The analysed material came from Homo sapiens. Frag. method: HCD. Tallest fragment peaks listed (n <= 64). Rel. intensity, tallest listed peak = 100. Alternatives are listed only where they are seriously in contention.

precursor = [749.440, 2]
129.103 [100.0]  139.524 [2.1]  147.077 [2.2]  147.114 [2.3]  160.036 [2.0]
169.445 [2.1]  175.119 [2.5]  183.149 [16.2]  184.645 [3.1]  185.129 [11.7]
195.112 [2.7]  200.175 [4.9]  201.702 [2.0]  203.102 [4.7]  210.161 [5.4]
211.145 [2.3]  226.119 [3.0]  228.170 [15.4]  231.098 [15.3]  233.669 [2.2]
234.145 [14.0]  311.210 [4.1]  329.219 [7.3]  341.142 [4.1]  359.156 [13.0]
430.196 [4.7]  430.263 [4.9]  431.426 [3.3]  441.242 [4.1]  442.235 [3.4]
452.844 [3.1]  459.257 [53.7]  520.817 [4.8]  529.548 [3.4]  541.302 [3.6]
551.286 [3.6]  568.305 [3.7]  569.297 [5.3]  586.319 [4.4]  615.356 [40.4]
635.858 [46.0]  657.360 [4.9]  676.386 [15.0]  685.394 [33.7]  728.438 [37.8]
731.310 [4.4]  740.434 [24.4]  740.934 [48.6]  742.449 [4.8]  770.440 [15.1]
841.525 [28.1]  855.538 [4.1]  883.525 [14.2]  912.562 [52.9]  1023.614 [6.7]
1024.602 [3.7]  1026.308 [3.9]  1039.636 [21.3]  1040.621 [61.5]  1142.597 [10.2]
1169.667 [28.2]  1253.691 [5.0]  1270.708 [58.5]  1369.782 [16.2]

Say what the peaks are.
147.114	y1
234.145	y2
459.257	y4
615.356	y5
728.438	y6
841.525	y7
912.562	y8
1040.621	y9
520.817	y9^2
1169.667	y10
1270.708	y11
635.858	y11^2
1369.782	y12
685.394	y12^2
228.170	b2
329.219	b3
586.319	b5
657.360	b6
770.440	b7
883.525	b8
1039.636	b9
676.386	b12^2
129.103	y1-H2O
441.242	y4-H2O
442.235	y4-NH3
1253.691	y11-NH3
210.161	b2-H2O
211.145	b2-NH3
311.210	b3-H2O
568.305	b5-H2O
569.297	b5-NH3
200.175	a2
742.449	a7
740.434	precursor-H2O^2
740.934	precursor-NH3^2
185.129	int AL
203.102	int TE-CO
226.119	int PQ
231.098	int TE
359.156	int TEQ
430.196	int TEQA

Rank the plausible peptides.
KVTEQALLRPQSK, very high, 99%

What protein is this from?
Pleckstrin homology domain-containing family A member 1 (PLEKHA1, Q9HB21), residues 369 to 381.